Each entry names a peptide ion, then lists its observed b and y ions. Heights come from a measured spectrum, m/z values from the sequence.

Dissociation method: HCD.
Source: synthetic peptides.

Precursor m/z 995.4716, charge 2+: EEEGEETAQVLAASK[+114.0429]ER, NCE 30
- pk 175.119 15 [y1]
- pk 259.092 26 [b2]
- pk 304.162 11 [y2]
- pk 388.135 11 [b3]
- pk 445.157 14 [b4]
- pk 546.299 13 [y3]
- pk 574.199 14 [b5]
- pk 633.331 52 [y4]
- pk 703.242 8 [b6]
- pk 704.369 66 [y5]
- pk 775.406 91 [y6]
- pk 804.289 7 [b7]
- pk 875.326 9 [b8]
- pk 888.490 100 [y7]
- pk 987.558 51 [y8]
- pk 1003.385 9 [b9]
- pk 1102.453 7 [b10]
- pk 1115.617 47 [y9]
- pk 1186.654 31 [y10]
- pk 1287.702 28 [y11]
- pk 1416.744 9 [y12]
- pk 1602.808 2 [y14]

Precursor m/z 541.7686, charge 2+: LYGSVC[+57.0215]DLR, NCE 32
- pk 175.119 4 [y1]
- pk 277.155 10 [b2]
- pk 288.203 10 [y2]
- pk 334.176 3 [b3]
- pk 485.227 3 [y8^2]
- pk 563.261 15 [y4]
- pk 662.329 9 [y5]
- pk 749.361 11 [y6]
- pk 806.383 100 [y7]
- pk 969.446 21 [y8]

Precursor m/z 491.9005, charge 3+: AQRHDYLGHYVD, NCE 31
- pk 134.045 4 [y1]
- pk 200.103 2 [b2]
- pk 233.113 12 [y2]
- pk 247.135 6 [b4^2]
- pk 304.649 22 [b5^2]
- pk 356.204 4 [b3]
- pk 386.180 11 [b6^2]
- pk 396.177 1 [y3]
- pk 442.722 3 [b7^2]
- pk 471.233 18 [b8^2]
- pk 493.263 5 [b4]
- pk 533.235 1 [y4]
- pk 539.763 100 [b9^2]
- pk 590.257 4 [y5]
- pk 608.290 14 [b5]
- pk 621.294 11 [b10^2]
- pk 637.799 1 [y10^2]
- pk 703.341 3 [y6]
- pk 771.353 5 [b6]
- pk 866.404 2 [y7]
- pk 884.437 7 [b7]
- pk 941.459 36 [b8]
- pk 1078.518 1 [b9]

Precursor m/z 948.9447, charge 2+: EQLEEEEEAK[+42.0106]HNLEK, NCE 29
- pk 147.113 11 [y1]
- pk 258.108 100 [b2]
- pk 276.155 22 [y2]
- pk 371.193 37 [b3]
- pk 389.239 20 [y3]
- pk 500.235 20 [b4]
- pk 503.282 41 [y4]
- pk 629.278 20 [b5]
- pk 640.341 93 [y5]
- pk 699.331 16 [y11^2]
- pk 758.320 7 [b6]
- pk 763.852 27 [y12^2]
- pk 810.447 38 [y6]
- pk 811.371 7 [b13^2]
- pk 820.394 76 [y13^2]
- pk 881.484 58 [y7]
- pk 887.363 7 [b7]
- pk 1010.527 54 [y8]
- pk 1139.569 52 [y9]
- pk 1268.612 50 [y10]
- pk 1397.654 62 [y11]
- pk 1508.650 21 [b12]
- pk 1526.697 52 [y12]
- pk 1639.781 34 [y13]

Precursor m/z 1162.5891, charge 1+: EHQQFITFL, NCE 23
- pk 523.226 15 [b4]
- pk 670.294 36 [b5]
- pk 768.429 10 [y6]
- pk 783.378 100 [b6]
- pk 884.426 48 [b7]
- pk 896.488 10 [y7]
- pk 1031.495 79 [b8]
- pk 1033.547 8 [y8]

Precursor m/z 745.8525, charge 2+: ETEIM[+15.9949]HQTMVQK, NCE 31
- pk 147.113 86 [y1]
- pk 231.098 14 [b2]
- pk 275.171 100 [y2]
- pk 360.140 79 [b3]
- pk 374.240 44 [y3]
- pk 505.280 38 [y4]
- pk 566.286 15 [y9^2]
- pk 606.328 53 [y5]
- pk 630.807 14 [y10^2]
- pk 681.331 12 [y11^2]
- pk 734.387 43 [y6]
- pk 871.445 88 [y7]
- pk 986.425 16 [b8]
- pk 1018.481 48 [y8]
- pk 1117.465 14 [b9]
- pk 1216.534 19 [b10]

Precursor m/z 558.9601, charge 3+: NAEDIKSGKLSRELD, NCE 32
- pk 134.045 8 [y1]
- pk 186.087 26 [b2]
- pk 247.129 1 [y2]
- pk 315.130 8 [b3]
- pk 366.698 2 [y6^2]
- pk 430.157 4 [b4]
- pk 430.745 3 [y7^2]
- pk 459.256 3 [y8^2]
- pk 502.772 13 [y9^2]
- pk 532.273 5 [y4]
- pk 566.820 24 [y10^2]
- pk 619.305 24 [y5]
- pk 623.362 36 [y11^2]
- pk 680.875 54 [y12^2]
- pk 732.389 24 [y6]
- pk 745.396 100 [y13^2]
- pk 771.418 2 [b14^2]
- pk 780.915 43 [y14^2]
- pk 860.484 3 [y7]
- pk 917.505 11 [y8]
- pk 1004.537 24 [y9]
- pk 1132.632 4 [y10]

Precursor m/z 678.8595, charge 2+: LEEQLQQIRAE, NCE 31
- pk 148.060 41 [y1]
- pk 219.098 19 [y2]
- pk 243.134 81 [b2]
- pk 372.177 26 [b3]
- pk 375.199 89 [y3]
- pk 488.283 56 [y4]
- pk 500.235 30 [b4]
- pk 605.333 7 [b10^2]
- pk 613.319 19 [b5]
- pk 616.341 85 [y5]
- pk 741.378 11 [b6]
- pk 744.400 100 [y6]
- pk 857.484 81 [y7]
- pk 869.436 7 [b7]
- pk 985.543 41 [y8]
- pk 1114.585 52 [y9]
- pk 1243.628 11 [y10]

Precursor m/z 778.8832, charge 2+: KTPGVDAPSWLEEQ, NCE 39
- pk 147.076 100 [y1]
- pk 230.150 18 [b2]
- pk 276.119 12 [y2]
- pk 327.203 7 [b3]
- pk 483.293 11 [b5]
- pk 518.246 5 [y4]
- pk 520.264 8 [b10^2]
- pk 598.320 10 [b6]
- pk 641.327 13 [b12^2]
- pk 669.357 27 [b7]
- pk 766.409 5 [b8]
- pk 853.441 35 [b9]
- pk 1039.521 46 [b10]
- pk 1152.605 7 [b11]